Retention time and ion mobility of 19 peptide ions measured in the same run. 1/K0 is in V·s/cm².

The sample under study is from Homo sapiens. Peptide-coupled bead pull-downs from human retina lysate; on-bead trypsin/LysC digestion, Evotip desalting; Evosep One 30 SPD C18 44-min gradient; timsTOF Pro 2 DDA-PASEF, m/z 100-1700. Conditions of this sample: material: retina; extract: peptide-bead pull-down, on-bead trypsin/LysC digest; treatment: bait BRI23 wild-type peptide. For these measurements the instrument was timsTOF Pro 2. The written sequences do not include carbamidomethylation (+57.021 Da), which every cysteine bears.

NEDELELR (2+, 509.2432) RT 16.4 min; 1/K0 = 0.845
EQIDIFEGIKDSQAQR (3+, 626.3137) RT 31.6 min; 1/K0 = 0.929
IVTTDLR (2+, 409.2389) RT 12.9 min; 1/K0 = 0.774
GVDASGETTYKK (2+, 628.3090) RT 6.4 min; 1/K0 = 0.944
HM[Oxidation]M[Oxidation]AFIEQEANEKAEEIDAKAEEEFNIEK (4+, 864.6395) RT 37.9 min; 1/K0 = 1.080
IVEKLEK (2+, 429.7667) RT 7.6 min; 1/K0 = 0.802
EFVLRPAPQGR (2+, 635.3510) RT 17.9 min; 1/K0 = 0.951
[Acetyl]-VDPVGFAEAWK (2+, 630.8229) RT 41.9 min; 1/K0 = 0.952
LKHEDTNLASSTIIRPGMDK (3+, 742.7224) RT 17.2 min; 1/K0 = 1.017
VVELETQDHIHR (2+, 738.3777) RT 12.2 min; 1/K0 = 1.057
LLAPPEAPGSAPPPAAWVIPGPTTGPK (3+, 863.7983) RT 39.8 min; 1/K0 = 1.025
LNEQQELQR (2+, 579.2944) RT 10.2 min; 1/K0 = 0.892
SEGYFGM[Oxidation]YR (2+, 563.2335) RT 18.8 min; 1/K0 = 0.882
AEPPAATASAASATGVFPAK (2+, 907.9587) RT 24.1 min; 1/K0 = 1.151
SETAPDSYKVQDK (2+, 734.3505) RT 8.7 min; 1/K0 = 0.991
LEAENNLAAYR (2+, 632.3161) RT 18.2 min; 1/K0 = 0.925
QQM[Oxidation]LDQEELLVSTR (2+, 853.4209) RT 30.9 min; 1/K0 = 1.090
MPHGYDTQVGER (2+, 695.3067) RT 10.8 min; 1/K0 = 0.968
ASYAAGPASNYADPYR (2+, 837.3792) RT 19.6 min; 1/K0 = 1.057